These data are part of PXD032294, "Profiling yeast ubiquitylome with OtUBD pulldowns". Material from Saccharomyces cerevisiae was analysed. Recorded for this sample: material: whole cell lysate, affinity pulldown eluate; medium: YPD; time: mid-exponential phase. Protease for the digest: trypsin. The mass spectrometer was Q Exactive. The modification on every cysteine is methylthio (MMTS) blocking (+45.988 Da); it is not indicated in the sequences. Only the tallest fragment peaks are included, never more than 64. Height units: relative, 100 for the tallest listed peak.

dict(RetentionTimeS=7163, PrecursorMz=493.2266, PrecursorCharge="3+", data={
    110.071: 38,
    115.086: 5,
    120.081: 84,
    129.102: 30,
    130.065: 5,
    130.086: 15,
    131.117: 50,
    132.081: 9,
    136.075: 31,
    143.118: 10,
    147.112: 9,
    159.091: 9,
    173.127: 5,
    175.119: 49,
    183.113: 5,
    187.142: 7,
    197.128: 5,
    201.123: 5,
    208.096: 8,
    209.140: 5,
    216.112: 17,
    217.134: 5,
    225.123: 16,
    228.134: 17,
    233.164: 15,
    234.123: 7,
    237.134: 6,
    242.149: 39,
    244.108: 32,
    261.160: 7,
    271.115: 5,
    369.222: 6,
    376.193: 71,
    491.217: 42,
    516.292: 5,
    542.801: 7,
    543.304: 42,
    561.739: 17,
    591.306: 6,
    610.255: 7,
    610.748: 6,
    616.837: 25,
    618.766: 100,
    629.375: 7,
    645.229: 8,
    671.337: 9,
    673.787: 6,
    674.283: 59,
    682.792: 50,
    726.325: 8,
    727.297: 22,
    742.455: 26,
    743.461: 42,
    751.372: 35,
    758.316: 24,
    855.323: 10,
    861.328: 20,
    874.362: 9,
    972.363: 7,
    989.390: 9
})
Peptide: IQNFSDFLDSNR, carrying a sodium ion in place of a proton (+21.982 Da) at an undetermined site
Reliability: very likely, 90%
Neutral mass: 1476.658 Da
Peak assignments:
| m/z | ion |
|---|---|
| 175.119 | y1 |
| 376.193 | y3 |
| 491.217 | y4 |
| 751.372 | y6 |
| 561.739 | y9²⁺ |
| 618.766 | y10²⁺ |
| 682.792 | y11²⁺ |
| 242.149 | b2 |
| 727.297 | b6 |
| 874.362 | b7 |
| 610.255 | y10-NH3²⁺ |
| 673.787 | y11-H2O²⁺ |
| 674.283 | y11-NH3²⁺ |
| 225.123 | b2-NH3 |
| 233.164 | internal FL-CO |
| 261.160 | internal FL |
| 120.081 | imm(F) |